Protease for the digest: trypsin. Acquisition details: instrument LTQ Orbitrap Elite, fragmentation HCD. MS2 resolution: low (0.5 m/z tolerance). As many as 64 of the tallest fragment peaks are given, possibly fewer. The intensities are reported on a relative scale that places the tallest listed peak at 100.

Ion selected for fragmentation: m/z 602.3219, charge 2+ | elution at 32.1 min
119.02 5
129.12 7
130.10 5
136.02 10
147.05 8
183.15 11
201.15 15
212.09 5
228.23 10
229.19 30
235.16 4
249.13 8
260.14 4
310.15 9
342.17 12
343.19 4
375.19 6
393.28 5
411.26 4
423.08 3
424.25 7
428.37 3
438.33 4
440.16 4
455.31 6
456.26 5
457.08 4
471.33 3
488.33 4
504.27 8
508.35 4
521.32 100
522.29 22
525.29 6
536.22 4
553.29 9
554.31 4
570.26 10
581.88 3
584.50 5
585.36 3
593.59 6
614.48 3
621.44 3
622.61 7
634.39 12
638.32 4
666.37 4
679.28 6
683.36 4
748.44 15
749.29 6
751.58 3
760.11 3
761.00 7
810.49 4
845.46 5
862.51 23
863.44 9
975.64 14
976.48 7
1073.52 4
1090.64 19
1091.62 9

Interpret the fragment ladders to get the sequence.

At charge 2+, a precursor m/z of 602.3219 gives a neutral mass of 1202.629 Da.

From a start of water plus a proton (19.018), the y ions read from the C-terminal end:
y1 147.05: +128.03 = K/Q
y2 310.15: +163.10 = Y
y3 424.25: +114.10 = N
y4 521.32: +97.07 = P
y5 634.39: +113.07 = L/I
y6 748.44: +114.05 = N
y7 862.51: +114.07 = N
y8 975.64: +113.13 = L/I
y9 1090.64: +115.00 = D
Last y -> MH+ (whole peptide): 113.00 = L/I

b series | from N-terminus | start H+ (1.007):
b2 229.19: +228.18 = a gap (could be D + L/I, or E + V, or M + P, or N + N, in either order)
b3 342.17: +112.98 = L/I
b4 456.26: +114.09 = N
b5 570.26: +114.00 = N
b6 683.36: +113.10 = L/I

The peptide matched here is IDLNNIPNYK; its mass is calculated as 1202.630 Da. Caveat: nothing in these steps tells L from I or K from Q.

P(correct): 99%
Fragment ions: 521.32 y4; 229.19 b2; 862.51 y7; 522.29 y4 isotope; 1090.64 y9; 748.44 y6; 201.15 a2; 975.64 y8; 634.39 y5; 342.17 b3; 136.02 imm Y; 570.26 b5; 310.15 y2; 863.44 y7 isotope; 1091.62 y9 isotope; 553.29 b5-NH3; 147.05 y1; 504.27 y4-NH3; 424.25 y3; 129.12 y1-H2O; 976.48 y8 isotope; 749.29 y6 isotope; 456.26 b4; 845.46 y7-NH3; 683.36 b6; 554.31 b5-NH3 isotope; 666.37 b6-NH3; 438.33 b4-H2O; 488.33 y8++; 1073.52 y9-NH3; 428.37 a4